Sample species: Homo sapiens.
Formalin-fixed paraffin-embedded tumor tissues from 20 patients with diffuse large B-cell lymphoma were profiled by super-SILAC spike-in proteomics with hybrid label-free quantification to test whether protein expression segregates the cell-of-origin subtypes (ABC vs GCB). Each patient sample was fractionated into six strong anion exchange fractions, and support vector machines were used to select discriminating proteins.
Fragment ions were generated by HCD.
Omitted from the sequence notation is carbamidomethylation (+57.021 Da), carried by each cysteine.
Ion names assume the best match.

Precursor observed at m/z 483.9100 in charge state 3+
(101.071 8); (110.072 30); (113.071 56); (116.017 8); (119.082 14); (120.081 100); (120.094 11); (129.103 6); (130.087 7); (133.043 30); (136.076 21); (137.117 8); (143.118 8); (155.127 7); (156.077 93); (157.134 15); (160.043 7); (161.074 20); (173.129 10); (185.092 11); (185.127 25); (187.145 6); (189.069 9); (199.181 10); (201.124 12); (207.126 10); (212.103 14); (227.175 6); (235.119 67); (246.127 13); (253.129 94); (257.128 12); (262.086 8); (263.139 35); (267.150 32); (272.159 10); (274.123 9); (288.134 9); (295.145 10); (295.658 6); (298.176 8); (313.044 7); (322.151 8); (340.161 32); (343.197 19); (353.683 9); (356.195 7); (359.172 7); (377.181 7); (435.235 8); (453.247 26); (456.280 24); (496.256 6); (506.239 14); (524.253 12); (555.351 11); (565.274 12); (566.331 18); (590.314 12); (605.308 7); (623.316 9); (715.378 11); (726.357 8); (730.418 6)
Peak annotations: 156.077 is y1 +H, 253.129 is y2 +P, 340.161 is y3 +S, 453.247 is y4 +L, 566.331 is y5 +L, 726.357 is y6 +C, 295.145 is b2 +FF, 524.253 is b5 +GTA, 623.316 is b6 +V, 235.119 is y2-H2O, 322.151 is y3-H2O, 435.235 is y4-H2O, 506.239 is b5-H2O, 605.308 is b6-H2O, 267.150 is a2, 496.256 is a5, 173.129 is internal VT-CO, 185.092 is internal SP, 199.181 is internal LL-CO, 201.124 is internal VT, 227.175 is internal LL, 246.127 is internal CL-CO, 262.086 is internal TC, 272.159 is internal TAV, 274.123 is internal CL, 298.176 is internal LSP, 377.181 is internal FGTA, 110.072 is imm H, 120.081 is imm F, 133.043 is imm C(cam)
Sequence: FFGTAVTCLLSPH - 99%
PTMs: only the fixed ones
Formula: C67H100N16O18S
Monoisotopic mass: 1448.7122 Da
Precursor error: -2.8 ppm
Explained intensity: 61%
Protein match: RRP12-like protein (RRP12, Q5JTH9)
Precursor neutral mass: 1448.708 Da